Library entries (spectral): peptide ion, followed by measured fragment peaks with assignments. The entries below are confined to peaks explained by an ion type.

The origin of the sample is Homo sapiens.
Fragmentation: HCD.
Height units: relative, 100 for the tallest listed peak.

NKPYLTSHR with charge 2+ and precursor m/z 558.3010
(110.0713,10) (imm H); (175.1186,8) (y(1));
(225.1337,4) (b(2)-H2O); (226.1182,24) (b(2)-NH3);
(233.1277,5) (int. PY-CO); (243.1448,9) (b(2));
(261.1228,4) (int. PY); (399.2083,2) (y(3));
(437.2312,13) (y(7)^2); (500.2558,5) (y(4));
(501.2732,4) (y(8)^2); (549.7860,4) (precursor-NH3^2);
(613.3418,9) (y(5)); (776.4033,8) (y(6));
(855.4443,3) (y(7)-H2O); (856.4369,4) (y(7)-NH3);
(873.4551,100) (y(7))
Confidence in the match: 99%

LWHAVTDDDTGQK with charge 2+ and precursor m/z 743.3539
(110.0721,51) (imm H); (129.1024,8) (y(1)-H2O);
(147.1134,7) (y(1)); (181.1094,6) (int. HA-CO);
(209.1040,51) (int. HA); (300.1716,8) (b(2));
(332.1924,8) (y(3)); (433.2407,49) (y(4));
(437.2306,100) (b(3)); (508.2684,57) (b(4));
(548.2693,10) (y(5)); (593.7734,27) (y(11)^2);
(607.3385,51) (b(5)); (663.3005,25) (y(6));
(708.3883,8) (b(6)); (778.3286,13) (y(7));
(879.3701,76) (y(8)); (978.4393,68) (y(9));
(1049.4796,85) (y(10)); (1053.4808,12) (b(9))
Confidence in the match: 99%

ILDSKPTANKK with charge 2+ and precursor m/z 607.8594
(129.1023,100) (y(1)-H2O); (130.0865,15) (y(1)-NH3);
(147.1128,24) (y(1)); (199.1806,77) (a(2));
(227.1755,24) (b(2)); (269.1240,5) (int. TAN-H2O);
(287.1352,11) (int. TAN); (313.1505,10) (int. DSK-H2O);
(331.1622,6) (int. DSK); (342.2023,14) (b(3));
(384.1873,13) (int. PTAN); (389.2498,6) (y(3));
(429.2332,7) (b(4)); (437.2603,9) (y(8)^2);
(460.2875,7) (y(4)); (494.7733,7) (y(9)^2);
(512.2841,22) (int. PTANK); (551.3170,21) (y(10)^2);
(561.3360,7) (y(5)); (640.3759,12) (y(6)-H2O);
(641.3586,8) (y(6)-NH3); (658.3881,93) (y(6));
(786.4792,10) (y(7)); (873.5212,15) (y(8));
(971.5118,11) (y(9)-NH3); (988.5336,35) (y(9));
(1101.6144,9) (y(10))
Confidence in the match: 99%